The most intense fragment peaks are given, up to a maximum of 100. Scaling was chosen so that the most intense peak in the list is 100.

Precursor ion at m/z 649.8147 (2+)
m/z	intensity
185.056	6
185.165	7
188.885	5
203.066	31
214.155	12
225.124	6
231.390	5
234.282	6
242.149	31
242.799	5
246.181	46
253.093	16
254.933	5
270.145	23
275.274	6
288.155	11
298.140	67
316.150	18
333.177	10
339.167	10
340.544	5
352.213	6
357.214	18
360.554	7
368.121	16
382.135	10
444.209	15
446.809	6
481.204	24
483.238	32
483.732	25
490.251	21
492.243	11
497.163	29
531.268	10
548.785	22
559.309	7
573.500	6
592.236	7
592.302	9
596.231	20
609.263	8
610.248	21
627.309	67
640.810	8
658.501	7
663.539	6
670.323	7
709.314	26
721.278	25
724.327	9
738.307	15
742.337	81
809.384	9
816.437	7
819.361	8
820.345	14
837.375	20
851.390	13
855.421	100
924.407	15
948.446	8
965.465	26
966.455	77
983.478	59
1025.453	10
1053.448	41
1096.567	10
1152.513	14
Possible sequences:
#1 DSIQIDHDEVK	99%
Formula: C54H87N15O22; Monoisotopic mass: 1297.6150 Da; Mass error: -0.1 ppm; Share of listed intensity explained: 74%; Cleavages seen: 10 of 10; Protein's organism: Chlorobaculum tepidum; Observed mass: 1297.615 Da; Residues the ladder does not order: none
Fragment assignments: b2-18 (185.056), b2 (203.066), internal IQ-28 (214.155), internal IQ (242.149), y2 (246.181), internal DH (253.093), a3 (288.155), b3-18 (298.140), b3 (316.150), y3-18 (357.214), internal DHD (368.121), internal HDE (382.135), b4 (444.209), internal IDHD (481.204), y8-18^2 (483.238), y8-17^2 (483.732), y4 (490.251), y8^2 (492.243), internal DHDE (497.163), y9^2 (548.785), y10^2 (592.302), y5 (627.309), parent-18^2 (640.810), y6-18 (724.327), y6 (742.337), b7 (809.384), y7 (855.421), b8 (924.407), y8-18 (965.465), y8-17 (966.455), y8 (983.478), a9 (1025.453), b9 (1053.448), y9 (1096.567), b10 (1152.513)

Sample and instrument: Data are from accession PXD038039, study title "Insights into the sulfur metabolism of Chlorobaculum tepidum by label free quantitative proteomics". Derived from Chlorobaculum tepidum TLS. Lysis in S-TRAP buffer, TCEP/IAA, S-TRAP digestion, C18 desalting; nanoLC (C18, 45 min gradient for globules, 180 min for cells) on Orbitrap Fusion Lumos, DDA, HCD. Sample details: material: whole cell lysate; time: 20 hours post incubation. Enzyme used for proteolysis: trypsin. Fragmentation was done with HCD.